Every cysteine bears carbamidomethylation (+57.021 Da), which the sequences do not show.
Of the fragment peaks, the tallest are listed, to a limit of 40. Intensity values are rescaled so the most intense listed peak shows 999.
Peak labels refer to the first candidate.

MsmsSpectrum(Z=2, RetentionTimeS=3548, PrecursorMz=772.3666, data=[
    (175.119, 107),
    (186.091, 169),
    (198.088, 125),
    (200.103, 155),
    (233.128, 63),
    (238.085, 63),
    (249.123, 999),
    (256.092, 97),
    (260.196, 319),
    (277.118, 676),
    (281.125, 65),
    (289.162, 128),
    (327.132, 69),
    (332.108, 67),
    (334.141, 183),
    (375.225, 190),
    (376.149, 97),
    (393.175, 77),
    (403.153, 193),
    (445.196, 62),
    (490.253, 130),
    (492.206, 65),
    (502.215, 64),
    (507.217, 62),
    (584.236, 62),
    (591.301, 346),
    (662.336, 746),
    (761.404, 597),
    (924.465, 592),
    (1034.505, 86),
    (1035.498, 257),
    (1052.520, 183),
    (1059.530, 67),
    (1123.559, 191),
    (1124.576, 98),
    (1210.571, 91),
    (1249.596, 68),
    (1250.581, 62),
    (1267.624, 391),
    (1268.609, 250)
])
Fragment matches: a2 249.123, y6 662.336, b2 277.118, y7 761.404, y8 924.465, y12 1267.624, y5 591.301, y2 260.196, y9-NH3 1035.498, y10 1123.559, y3 375.225, y9 1052.520, b3 334.141, AQ internal 200.103, y4 490.253, y11 1210.571, y9-H2O 1034.505, y12-H2O 1249.596, TDD internal 332.108, b5 492.206, y12-NH3 1250.581
Leading candidate: FEGSAQYVATDDLK
Confidence: 99%
PTMs: none
Chemical formula: C68H102N16O25
Calculated mass: 1542.7202 Da
Mass error: -1.0 ppm
Share of listed intensity explained: 77%
Bond coverage: 11 of 13
Source protein: ATPase, AAA family (Rmet_0986, Q1LPQ4)
Position in protein: 15-28
Precursor neutral mass: 1542.719 Da
Residues the ladder does not order: F1-E2, L13-K14

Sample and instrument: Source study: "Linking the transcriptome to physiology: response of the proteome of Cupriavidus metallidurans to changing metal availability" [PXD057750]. Sample from Cupriavidus metallidurans CH34. Proteolysis: trypsin. These are HCD spectra acquired on Orbitrap Exploris 480.